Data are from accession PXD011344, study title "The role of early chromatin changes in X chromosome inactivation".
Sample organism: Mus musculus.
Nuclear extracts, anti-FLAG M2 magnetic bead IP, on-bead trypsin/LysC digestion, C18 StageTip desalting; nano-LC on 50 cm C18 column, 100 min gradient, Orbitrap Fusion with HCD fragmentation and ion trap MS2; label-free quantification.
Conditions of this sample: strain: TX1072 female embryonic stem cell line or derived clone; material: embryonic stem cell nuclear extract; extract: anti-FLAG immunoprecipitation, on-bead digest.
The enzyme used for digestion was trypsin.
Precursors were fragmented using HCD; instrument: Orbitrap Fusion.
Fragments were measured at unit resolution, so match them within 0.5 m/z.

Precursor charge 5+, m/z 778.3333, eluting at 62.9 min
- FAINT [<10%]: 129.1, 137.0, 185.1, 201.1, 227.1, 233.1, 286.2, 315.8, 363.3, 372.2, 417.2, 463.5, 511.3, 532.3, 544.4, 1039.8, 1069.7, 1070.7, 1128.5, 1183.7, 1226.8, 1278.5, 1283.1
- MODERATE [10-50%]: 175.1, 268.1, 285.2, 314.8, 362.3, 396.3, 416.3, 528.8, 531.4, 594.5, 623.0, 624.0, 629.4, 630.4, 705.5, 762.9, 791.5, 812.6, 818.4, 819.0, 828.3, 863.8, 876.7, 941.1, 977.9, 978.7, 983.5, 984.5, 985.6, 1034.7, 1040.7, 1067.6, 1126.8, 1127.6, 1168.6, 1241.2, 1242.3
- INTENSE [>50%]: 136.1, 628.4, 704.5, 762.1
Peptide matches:
- FHPEPYGLEDDQRSMGYDDLDYGMMSDYGTARR [high, 99%]
Calculated mass: 3886.6298 Da
Precursor error: +0.1 ppm
Intensity explained: 39%
Bond coverage: 14 of 32
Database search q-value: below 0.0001
Precursor neutral mass: 3886.630 Da
Order taken from the database: F1-H2, P3-E4, P5-Y6, E9-D18, Y22-G23, S26-D27, Y28-R32
What each peak is: Y immonium at 136.1, y1 at 175.1, b2 at 285.2, y6²⁺ at 362.3, y8²⁺ at 463.5, b4 at 511.3, y9²⁺ at 528.8, y10²⁺ at 594.5, y11²⁺ or y16³⁺ at 623.0, y12²⁺ at 704.5, y13²⁺ at 762.1, y14²⁺ at 818.4, b7 at 828.3, y25³⁺ at 983.5, y27³⁺ at 1039.8, b18²⁺ at 1069.7, b19²⁺ or y29³⁺ at 1126.8, b20²⁺ at 1183.7, b21²⁺ at 1241.2